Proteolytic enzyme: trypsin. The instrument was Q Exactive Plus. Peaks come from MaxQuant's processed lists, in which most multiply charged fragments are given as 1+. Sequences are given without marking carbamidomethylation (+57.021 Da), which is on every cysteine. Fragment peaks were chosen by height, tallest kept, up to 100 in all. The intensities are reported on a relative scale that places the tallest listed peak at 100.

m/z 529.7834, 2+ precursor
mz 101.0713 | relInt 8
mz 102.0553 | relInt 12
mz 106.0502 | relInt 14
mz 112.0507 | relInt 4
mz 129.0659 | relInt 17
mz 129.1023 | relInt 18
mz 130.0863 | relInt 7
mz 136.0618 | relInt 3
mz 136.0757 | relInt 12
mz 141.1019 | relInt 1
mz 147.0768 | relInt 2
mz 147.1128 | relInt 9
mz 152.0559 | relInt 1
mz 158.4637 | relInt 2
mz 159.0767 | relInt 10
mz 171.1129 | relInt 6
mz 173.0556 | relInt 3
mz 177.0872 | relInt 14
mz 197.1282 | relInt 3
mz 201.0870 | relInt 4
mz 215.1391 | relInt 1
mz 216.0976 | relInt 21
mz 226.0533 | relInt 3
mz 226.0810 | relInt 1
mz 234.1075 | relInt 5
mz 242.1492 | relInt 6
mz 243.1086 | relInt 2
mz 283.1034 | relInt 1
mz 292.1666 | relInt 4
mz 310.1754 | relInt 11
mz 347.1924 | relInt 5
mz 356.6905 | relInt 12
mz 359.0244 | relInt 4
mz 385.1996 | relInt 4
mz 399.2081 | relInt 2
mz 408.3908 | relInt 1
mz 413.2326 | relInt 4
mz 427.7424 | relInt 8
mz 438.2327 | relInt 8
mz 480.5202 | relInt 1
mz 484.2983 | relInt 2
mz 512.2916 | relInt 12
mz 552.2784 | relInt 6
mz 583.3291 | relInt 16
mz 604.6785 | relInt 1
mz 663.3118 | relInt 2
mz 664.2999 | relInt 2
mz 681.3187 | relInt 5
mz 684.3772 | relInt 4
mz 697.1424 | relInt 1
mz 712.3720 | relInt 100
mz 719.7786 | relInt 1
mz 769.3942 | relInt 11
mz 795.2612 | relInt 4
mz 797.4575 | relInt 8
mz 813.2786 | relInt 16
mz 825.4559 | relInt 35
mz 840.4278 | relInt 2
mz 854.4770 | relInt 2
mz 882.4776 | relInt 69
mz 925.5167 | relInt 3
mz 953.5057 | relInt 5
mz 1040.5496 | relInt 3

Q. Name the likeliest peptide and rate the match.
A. {"NRQIAEIGAS": "98%"}

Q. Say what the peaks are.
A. Q immonium at 101.0713, E immonium at 102.0553, y1 at 106.0502, internal GA at 129.0659, y2-H2O at 159.0767, internal IG at 171.1129, y2 at 177.0872, internal AE at 201.0870, y3-H2O at 216.0976, y3 at 234.1075, internal QI at 242.1492, b5++ at 292.1666, y4 at 347.1924, b6++ at 356.6905, b3 at 399.2081, b7++ at 413.2326, a4 at 484.2983, b4 at 512.2916, b5 at 583.3291, a6 at 684.3772, b6 at 712.3720, a7 at 797.4575, b7 at 825.4559, a8 at 854.4770, b8 at 882.4776, a9 at 925.5167, b9 at 953.5057